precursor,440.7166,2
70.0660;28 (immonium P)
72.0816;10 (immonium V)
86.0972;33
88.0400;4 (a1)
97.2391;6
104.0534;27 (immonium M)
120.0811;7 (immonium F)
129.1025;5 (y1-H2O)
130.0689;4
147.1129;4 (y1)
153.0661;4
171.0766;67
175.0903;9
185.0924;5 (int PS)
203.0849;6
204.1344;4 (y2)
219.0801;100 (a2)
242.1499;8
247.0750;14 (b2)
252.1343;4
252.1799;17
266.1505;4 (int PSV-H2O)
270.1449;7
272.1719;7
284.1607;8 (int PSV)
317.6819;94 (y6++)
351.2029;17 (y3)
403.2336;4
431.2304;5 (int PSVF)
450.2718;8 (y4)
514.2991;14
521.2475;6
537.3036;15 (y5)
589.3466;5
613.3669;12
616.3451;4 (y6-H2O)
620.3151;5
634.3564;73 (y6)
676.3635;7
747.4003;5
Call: DMPSVFGK
Assignment confidence: confident
Competing matches: -
Elemental formula: C39H61N9O12S | Theoretical neutral mass: 879.4160 Da | Mass error: +3.0 ppm | Matched intensity: 66% | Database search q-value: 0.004 | Protein's organism: Drosophila melanogaster | Residues the ladder does not order: D1-M2

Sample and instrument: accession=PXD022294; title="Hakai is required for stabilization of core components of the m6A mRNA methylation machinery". The biological source of the sample is Drosophila melanogaster. Sample details: strain: S2R+; material: cells; silac mix: Hakai knockdown (heavy) vs lacZ control knockdown (light), forward. The digest was prepared with trypsin. Recorded with HCD fragmentation (instrument: Q Exactive Plus).